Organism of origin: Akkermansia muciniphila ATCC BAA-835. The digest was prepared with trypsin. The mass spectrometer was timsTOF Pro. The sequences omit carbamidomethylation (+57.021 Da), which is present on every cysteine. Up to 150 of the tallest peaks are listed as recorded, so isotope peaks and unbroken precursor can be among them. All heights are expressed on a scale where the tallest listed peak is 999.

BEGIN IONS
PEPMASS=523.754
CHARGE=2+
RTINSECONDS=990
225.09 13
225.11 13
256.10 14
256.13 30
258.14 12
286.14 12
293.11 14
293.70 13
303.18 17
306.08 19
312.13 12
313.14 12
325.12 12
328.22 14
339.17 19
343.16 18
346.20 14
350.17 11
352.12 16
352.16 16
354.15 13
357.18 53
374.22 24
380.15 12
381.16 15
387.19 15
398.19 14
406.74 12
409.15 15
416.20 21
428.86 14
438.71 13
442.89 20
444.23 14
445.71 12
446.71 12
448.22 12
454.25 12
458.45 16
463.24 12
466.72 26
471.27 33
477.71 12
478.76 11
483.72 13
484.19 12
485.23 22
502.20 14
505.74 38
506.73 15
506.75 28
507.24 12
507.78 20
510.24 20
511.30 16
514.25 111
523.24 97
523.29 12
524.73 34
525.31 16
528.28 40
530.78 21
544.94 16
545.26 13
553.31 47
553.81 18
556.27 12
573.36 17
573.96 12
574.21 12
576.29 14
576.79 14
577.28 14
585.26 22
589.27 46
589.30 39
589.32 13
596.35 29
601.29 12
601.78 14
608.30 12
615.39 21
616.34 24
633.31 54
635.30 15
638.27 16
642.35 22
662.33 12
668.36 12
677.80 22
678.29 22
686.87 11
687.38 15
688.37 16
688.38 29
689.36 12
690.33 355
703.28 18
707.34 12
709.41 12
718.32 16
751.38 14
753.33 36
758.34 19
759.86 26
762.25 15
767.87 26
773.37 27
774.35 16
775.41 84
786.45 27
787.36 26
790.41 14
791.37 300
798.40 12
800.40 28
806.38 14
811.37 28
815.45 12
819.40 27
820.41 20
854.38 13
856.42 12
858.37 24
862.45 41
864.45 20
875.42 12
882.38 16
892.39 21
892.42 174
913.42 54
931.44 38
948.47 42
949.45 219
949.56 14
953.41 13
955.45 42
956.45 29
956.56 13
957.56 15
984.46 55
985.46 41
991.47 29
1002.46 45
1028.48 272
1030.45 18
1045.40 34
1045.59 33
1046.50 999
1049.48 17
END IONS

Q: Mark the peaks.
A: 576.29 (y4) | 633.31 (y5 +G) | 690.33 (y6 +G) | 791.37 (y7 +T) | 892.42 (y8 +T) | 949.45 (y9 +G) | 256.13 (b3 +PGT) | 357.18 (b4 +T) | 773.37 (y7-H2O) | 774.35 (y7-NH3) | 387.19 (y7-H2O++) | 931.44 (y9-H2O) | 339.17 (b4-H2O) | 854.38 (b9-H2O) | 1046.50 (prec)

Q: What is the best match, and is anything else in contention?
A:
1. PGTTGGTNWR, 99%

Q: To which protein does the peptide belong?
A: 4-alpha-glucanotransferase (Amuc_1621, B2ULZ7), residues 543 to 552.

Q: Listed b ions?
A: b3 and b4.